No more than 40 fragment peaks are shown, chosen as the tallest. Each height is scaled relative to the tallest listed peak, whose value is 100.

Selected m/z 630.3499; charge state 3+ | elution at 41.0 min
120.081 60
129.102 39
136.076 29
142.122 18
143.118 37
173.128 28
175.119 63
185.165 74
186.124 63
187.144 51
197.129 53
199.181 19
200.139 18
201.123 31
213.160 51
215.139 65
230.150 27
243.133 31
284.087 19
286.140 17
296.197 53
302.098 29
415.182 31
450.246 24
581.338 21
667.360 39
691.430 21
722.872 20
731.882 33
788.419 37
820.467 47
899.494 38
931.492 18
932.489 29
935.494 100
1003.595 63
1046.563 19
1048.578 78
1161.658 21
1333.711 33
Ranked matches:
#1 LTVLEGDILDEQFLKR (confidence 99%)
PTMs: none
Chemical formula: C85H141N21O27
Calculated monoisotopic mass: 1888.0306 Da
Mass error: -1.4 ppm
Cleavages seen: 10 of 15
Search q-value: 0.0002
Protein: 3 beta-hydroxysteroid dehydrogenase/Delta 5-->4-isomerase (HSD3B, O46516)
Species: Equus caballus
Measured neutral mass: 1888.028 Da
Order not shown by the fragments: L1-T2, G6-D7, Q12-K15
Peaks accounted for: imm(F) at 120.081, internal TV-CO at 173.128, y1 at 175.119, internal VL-CO at 185.165, a2 at 187.144, b2-H2O at 197.129, y3-NH3 2+ at 200.139, internal TV at 201.123, internal VL at 213.160, b2 at 215.139, internal LE at 243.133, internal EGD-H2O at 284.087, internal GDI at 286.140, b3-H2O at 296.197, internal EGD at 302.098, internal LEGD at 415.182, y9 2+ at 581.338, y11 2+ at 667.360, y5 at 691.430, y12-H2O 2+ at 722.872, y12 2+ at 731.882, y13 2+ at 788.419, y6 at 820.467, y7 at 935.494, y8 at 1048.578, y9 at 1161.658, y11 at 1333.711

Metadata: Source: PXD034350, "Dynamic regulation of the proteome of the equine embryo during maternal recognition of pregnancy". Organism(s): Equus caballus. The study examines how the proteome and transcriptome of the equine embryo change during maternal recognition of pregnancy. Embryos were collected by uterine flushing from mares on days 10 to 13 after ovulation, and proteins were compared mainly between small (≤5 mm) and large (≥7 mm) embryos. Sample conditions: material: embryo (conceptus). Proteolysis: trypsin. Instrument: Q Exactive HF (fragmentation by HCD).